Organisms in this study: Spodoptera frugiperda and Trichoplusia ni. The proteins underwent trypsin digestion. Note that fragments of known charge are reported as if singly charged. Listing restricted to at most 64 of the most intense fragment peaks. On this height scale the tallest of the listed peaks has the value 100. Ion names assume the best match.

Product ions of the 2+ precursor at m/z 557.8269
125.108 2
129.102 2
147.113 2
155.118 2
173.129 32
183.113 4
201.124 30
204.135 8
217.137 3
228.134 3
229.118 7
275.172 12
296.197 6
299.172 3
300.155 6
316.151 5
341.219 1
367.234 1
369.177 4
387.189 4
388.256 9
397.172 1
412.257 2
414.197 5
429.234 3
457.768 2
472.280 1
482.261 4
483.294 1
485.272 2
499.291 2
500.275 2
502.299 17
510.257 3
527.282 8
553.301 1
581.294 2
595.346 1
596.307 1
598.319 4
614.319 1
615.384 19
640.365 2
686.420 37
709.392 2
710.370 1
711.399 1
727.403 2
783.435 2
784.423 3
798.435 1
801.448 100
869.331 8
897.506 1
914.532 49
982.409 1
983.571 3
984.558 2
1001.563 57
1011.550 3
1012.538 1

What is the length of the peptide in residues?
It has 11 residues.

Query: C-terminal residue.
Lysine, i.e. K.

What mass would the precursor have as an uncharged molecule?
1113.639 Da. Working: subtract the proton mass 1.00728 from the m/z, then multiply by 2.

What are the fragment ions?
147.113: y(1) +K
204.135: y(2) +G
275.172: y(3) +A
388.256: y(4) +L
502.299: y(5) +N
615.384: y(6) +L
686.420: y(7) +A
801.448: y(8) +D
914.532: y(9) +I
457.768: y(9)(2+)
1001.563: y(10) +S
201.124: b(2) +LS
429.234: b(4) +ID
500.275: b(5) +A
727.403: b(7) +LN
129.102: y(1)-H2O
485.272: y(5)-NH3
783.435: y(8)-H2O
784.423: y(8)-NH3
897.506: y(9)-NH3
183.113: b(2)-H2O
296.197: b(3)-H2O
482.261: b(5)-H2O
595.346: b(6)-H2O
709.392: b(7)-H2O
710.370: b(7)-NH3
173.129: a(2)
472.280: a(5)
228.134: int. LN
229.118: int. ID
299.172: int. ALN
300.155: int. IDA
316.151: int. SID
341.219: int. LNL
387.189: int. SIDA
412.257: int. ALNL
414.197: int. DALN

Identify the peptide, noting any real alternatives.
1. LSIDALNLAGK, near certain

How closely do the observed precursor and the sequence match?
Calculated m/z 557.8270 implies an error of -0.1 ppm.